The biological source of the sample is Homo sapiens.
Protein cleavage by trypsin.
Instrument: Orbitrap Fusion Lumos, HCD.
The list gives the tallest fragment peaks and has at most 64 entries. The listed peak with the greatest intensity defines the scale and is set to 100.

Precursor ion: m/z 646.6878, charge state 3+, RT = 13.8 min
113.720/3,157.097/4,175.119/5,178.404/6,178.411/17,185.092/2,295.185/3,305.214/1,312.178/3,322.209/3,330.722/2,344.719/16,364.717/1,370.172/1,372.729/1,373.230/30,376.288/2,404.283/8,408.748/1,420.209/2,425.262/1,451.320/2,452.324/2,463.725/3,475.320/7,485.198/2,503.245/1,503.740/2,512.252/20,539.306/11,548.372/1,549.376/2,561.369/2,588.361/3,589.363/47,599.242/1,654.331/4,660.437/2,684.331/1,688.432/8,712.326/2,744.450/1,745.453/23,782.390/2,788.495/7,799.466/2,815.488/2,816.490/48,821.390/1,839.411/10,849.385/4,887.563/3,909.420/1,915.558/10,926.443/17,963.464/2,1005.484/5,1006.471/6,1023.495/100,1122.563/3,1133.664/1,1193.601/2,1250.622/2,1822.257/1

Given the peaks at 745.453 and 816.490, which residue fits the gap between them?
The gap amounts to 71.037; the matching residue is alanine (A) at residue mass 71.037.

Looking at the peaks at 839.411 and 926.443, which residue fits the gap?
The gap is 87.032, which matches serine (S), residue mass 87.032.

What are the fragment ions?
175.12 = y1+ +R, 312.18 = y2+ +H, 425.26 = y3+ +I, 539.31 = y4+ +N, 654.33 = y5+ +D, 782.39 = y6+ +Q, 839.41 = y7+ +G, 420.21 = y7++, 926.44 = y8+ +S, 463.73 = y8++, 1023.50 = y9+ +P, 512.25 = y9++, 1122.56 = y10+ +V, 1193.60 = y11+ +A, 1250.62 = y12+ +G, 404.28 = b1+ +(+304.21)-V, 475.32 = b2+ +A, 589.36 = b3+ +N, 688.43 = b4+ +V, 745.45 = b5+ +G, 816.49 = b6+ +A, 915.56 = b7+ +V, 909.42 = y8-NH3+, 1005.48 = y9-H2O+, 1006.47 = y9-NH3+, 503.25 = y9-H2O++, 503.74 = y9-NH3++, 799.47 = b6-NH3+, 376.29 = a1+, 561.37 = a3+, 660.44 = a4+, 788.50 = a6+, 887.56 = a7+, 157.10 = int VG, 185.09 = int PS, 370.17 = int PSGQ, 485.20 = int PSGQD, 599.24 = int PSGQDN, 305.21 = intact tag

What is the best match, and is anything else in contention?
#1 (+304.21)-VANVGAVPSGQDNIHR (confident)

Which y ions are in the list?
y1, y2, y3, y4, y5, y6, y7, y8, y9, y10, y11 and y12.